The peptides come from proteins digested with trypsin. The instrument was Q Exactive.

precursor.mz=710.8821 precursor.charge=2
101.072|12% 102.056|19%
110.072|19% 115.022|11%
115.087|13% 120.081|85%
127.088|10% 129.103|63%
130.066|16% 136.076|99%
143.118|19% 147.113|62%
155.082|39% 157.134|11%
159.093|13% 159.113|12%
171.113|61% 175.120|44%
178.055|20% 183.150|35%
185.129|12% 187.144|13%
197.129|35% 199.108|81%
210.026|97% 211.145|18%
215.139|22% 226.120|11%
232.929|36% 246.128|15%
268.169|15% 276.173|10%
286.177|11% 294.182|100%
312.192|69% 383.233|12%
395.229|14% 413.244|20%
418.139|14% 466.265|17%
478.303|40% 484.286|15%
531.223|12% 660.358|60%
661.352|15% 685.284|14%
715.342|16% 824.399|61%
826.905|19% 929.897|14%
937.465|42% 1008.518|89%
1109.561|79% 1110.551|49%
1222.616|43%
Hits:
* TPLTALAC[Carbamidomethyl]DAIFK (prob. 0.99)
Formula: C64H105N15O19S; Matched intensity: 58%; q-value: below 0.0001; Precursor neutral mass: 1419.750 Da
Identified fragments:
294.18	y2+
1008.52	y9+
120.08	imm(F)
199.11	b2+
1109.56	y10+
312.19	b3+
129.10	y1-H2O+
147.11	y1+
824.40	y7+
171.11	a2+
660.36	y12++
478.30	y4+
197.13	internal LT-H2O
183.15	internal PL-CO
215.14	internal LT
413.24	b4+
211.15	internal PL
466.27	b5-H2O+
418.14	internal AC[Carbamidomethyl]DA
395.23	b4-H2O+
187.14	internal LT-CO
185.13	internal AL
157.13	internal AL-CO
286.18	internal LTA
276.17	y2-H2O+